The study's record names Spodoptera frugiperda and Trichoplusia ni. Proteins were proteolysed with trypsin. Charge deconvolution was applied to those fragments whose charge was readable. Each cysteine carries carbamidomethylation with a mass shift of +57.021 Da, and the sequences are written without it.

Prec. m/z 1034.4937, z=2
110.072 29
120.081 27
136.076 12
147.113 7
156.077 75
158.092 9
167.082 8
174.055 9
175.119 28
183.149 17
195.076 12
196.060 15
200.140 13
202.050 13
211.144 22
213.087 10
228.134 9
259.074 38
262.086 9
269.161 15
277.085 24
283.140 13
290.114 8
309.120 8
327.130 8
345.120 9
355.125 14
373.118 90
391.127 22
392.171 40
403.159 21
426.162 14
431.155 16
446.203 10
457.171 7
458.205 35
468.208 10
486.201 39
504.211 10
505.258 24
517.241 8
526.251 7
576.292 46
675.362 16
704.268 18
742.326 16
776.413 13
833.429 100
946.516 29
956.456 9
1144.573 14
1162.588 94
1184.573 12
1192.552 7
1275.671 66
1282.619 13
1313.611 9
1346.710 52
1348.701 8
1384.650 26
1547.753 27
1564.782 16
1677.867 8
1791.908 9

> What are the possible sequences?
EM[+15.9949]NLW[+31.9898]ALESIGTVALGCR (90%)

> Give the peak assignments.
y1 at 175.119, y3 at 392.171, y4 at 505.258, y5 at 576.292, y6 at 675.362, y7 at 776.413, y8 at 833.429, y9 at 946.516, y11 at 1162.588, y12 at 1275.671, y13 at 1346.710, y14 at 1564.782, y15 at 1677.867, y16 at 1791.908, b2 at 277.085, b3 at 391.127, b4 at 504.211, y1-NH3 at 158.092, y11-H2O at 1144.573, y14-NH3 at 1547.753, b2-CH4SO at 213.087, b2-H2O at 259.074, b3-CH4SO at 327.130, b3-H2O at 373.118, b4-H2O at 486.201, b5-H2O at 704.268, NL-CO internal at 200.140, NL internal at 228.134, M[+15.9949]N internal at 262.086, W[+31.9898]A internal at 290.114, NLW[+31.9898] internal at 446.203, NLW[+31.9898]A internal at 517.241

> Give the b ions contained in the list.
b2, b3 and b4.